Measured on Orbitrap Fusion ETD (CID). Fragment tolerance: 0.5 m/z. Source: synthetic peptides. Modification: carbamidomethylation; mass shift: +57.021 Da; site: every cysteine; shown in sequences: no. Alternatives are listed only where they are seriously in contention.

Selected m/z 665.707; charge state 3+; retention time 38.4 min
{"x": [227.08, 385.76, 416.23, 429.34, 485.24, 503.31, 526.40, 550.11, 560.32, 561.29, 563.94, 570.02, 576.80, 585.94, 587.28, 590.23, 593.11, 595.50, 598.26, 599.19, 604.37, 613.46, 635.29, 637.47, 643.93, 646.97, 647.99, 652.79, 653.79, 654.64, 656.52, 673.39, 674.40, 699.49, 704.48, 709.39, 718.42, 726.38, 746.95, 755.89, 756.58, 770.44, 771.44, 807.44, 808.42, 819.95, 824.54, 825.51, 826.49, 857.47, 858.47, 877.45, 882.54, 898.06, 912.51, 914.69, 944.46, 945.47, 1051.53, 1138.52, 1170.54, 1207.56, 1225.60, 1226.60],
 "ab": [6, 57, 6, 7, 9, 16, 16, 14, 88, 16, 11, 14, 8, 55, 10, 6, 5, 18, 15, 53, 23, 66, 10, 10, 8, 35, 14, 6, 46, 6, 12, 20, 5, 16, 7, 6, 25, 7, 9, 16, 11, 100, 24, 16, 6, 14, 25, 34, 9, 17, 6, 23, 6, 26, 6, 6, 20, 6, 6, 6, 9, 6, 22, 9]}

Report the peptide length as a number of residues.
Residue count: 19.

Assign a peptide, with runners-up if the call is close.
* SIFHLKVPESSPIGSAIGR: confident, 99%

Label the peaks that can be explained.
416.23 -> y4 | 503.31 -> y5 | 560.32 -> y6 | 673.39 -> y7 | 770.44 -> y8 | 385.76 -> y8^2+ | 857.47 -> y9 | 429.34 -> y9^2+ | 944.46 -> y10 | 1170.54 -> y12 | 585.94 -> y12^2+ | 635.29 -> y13^2+ | 699.49 -> y14^2+ | 755.89 -> y15^2+ | 824.54 -> y16^2+ | 550.11 -> y16^3+ | 898.06 -> y17^2+ | 599.19 -> y17^3+ | 485.24 -> b4 | 598.26 -> b5 | 726.38 -> b6 | 825.51 -> b7 | 1051.53 -> b9 | 526.40 -> b9^2+ | 1138.52 -> b10 | 570.02 -> b10^2+ | 1225.60 -> b11 | 613.46 -> b11^2+ | 718.42 -> b13^2+ | 882.54 -> b17^2+ | 576.80 -> y12-18^2+ | 807.44 -> b7-18 | 1207.56 -> b11-18 | 604.37 -> b11-18^2+ | 746.95 -> b14^2+ or y15-18^2+ | 561.29 -> y6 isotope | 674.40 -> y7 isotope | 771.44 -> y8 isotope | 826.49 -> b7 isotope | 858.47 -> y9 isotope | 945.47 -> y10 isotope | 1226.60 -> b11 isotope

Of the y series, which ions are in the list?
y4, y5, y6, y7, y8, y9, y10, y12, y13, y14, y15, y16 and y17.

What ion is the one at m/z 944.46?
The annotation at m/z 944.46 is y10, which stands for the last 10 residues (SSPIGSAIGR), charge 1+.

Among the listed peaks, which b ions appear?
b4, b5, b6, b7, b9, b10, b11, b13 and b17.